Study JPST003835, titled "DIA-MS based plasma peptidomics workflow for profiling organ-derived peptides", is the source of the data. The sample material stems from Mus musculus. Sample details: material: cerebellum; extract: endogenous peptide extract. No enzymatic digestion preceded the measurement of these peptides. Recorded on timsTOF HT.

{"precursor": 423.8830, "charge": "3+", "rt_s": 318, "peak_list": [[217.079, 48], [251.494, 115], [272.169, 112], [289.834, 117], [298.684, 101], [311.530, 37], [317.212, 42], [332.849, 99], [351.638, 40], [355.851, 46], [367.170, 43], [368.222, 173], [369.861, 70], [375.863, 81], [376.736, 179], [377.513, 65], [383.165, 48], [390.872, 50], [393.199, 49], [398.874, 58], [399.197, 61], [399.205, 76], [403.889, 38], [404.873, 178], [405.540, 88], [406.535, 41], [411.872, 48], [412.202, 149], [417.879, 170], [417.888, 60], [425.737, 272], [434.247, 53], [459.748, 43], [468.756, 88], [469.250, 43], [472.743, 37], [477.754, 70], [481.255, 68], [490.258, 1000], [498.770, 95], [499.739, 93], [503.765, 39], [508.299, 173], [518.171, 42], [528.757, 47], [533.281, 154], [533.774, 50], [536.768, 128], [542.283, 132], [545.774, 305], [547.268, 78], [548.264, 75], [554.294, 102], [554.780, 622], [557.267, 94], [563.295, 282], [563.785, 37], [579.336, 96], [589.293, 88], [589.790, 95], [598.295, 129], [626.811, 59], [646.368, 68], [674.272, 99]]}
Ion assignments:
mz,ion
272.169,y(2) +PR
298.684,y(5) 2+ +APR
376.736,y(6) 2+ +R
434.247,y(7) 2+ +D
498.770,y(8) 2+ +E
332.849,y(8) 3+
563.295,y(9) 2+ +E
375.863,y(9) 3+
404.873,y(10) 3+ +S
518.171,b(5)
674.272,b(6) +R
499.739,b(9) 2+ +APR
548.264,b(10) 2+ +P
508.299,y(4)-NH3
579.336,y(5)-NH3
368.222,y(6)-NH3 2+
425.737,y(7)-NH3 2+
490.258,y(8)-NH3 2+
554.294,y(9)-H2O 2+
554.780,y(9)-NH3 2+
598.295,y(10)-NH3 2+
417.879,precursor-H2O 3+
Top candidate: GSEEDRAPRPR (0.99)
Modified residues: none; Molecular formula: C50H84N20O19; Precursor mass error: +3.9 ppm; Protein: Secretogranin-1 (Chgb, P16014); Taxon: Mus musculus; Observed mass: 1268.627 Da; Residues the ladder does not order: A7-R9